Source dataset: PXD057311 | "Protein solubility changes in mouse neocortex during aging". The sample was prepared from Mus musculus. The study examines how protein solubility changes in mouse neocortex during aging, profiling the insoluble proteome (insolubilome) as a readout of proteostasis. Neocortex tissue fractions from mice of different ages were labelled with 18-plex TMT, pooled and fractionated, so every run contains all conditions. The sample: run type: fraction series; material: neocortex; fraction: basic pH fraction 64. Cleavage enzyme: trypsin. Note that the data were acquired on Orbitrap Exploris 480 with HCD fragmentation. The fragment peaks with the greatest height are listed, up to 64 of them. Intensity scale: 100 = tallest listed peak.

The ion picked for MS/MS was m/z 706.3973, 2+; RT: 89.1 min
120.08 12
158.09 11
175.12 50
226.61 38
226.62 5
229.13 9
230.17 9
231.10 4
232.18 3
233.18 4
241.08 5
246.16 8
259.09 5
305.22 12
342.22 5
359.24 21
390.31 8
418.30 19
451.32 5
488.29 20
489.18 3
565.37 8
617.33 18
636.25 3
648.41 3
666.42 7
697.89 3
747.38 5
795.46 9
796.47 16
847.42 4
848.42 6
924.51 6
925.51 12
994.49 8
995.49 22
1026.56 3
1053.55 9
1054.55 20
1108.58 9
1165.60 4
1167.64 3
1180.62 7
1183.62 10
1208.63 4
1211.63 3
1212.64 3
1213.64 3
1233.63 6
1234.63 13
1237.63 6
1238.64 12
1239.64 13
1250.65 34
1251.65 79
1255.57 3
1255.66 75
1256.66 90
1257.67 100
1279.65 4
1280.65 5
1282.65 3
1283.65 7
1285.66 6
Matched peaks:
175.12 y1 +R
246.16 y2 +A
359.24 y3 +L
488.29 y4 +E
617.33 y5 +E
847.42 y7 +TE
994.49 y8 +F
418.30 b1 +[TMTpro]-L
565.37 b2 +F
666.42 b3 +T
795.46 b4 +E
924.51 b5 +E
1053.55 b6 +E
158.09 y1-NH3
229.13 y2-NH3
342.22 y3-NH3
648.41 b3-H2O
390.31 a1
489.18 internal TEEE
120.08 Imm-F
305.22 whole tag
Top hit: [TMTpro]-LFTEEELAR 0.99
Calculated monoisotopic mass: 1410.7679 Da | Bonds covered: 8 of 8 | Protein: Neudesin (Nenf, Q9CQ45) | Protein positions: 45-53 | Measured neutral mass: 1410.780 Da | Order taken from the database: none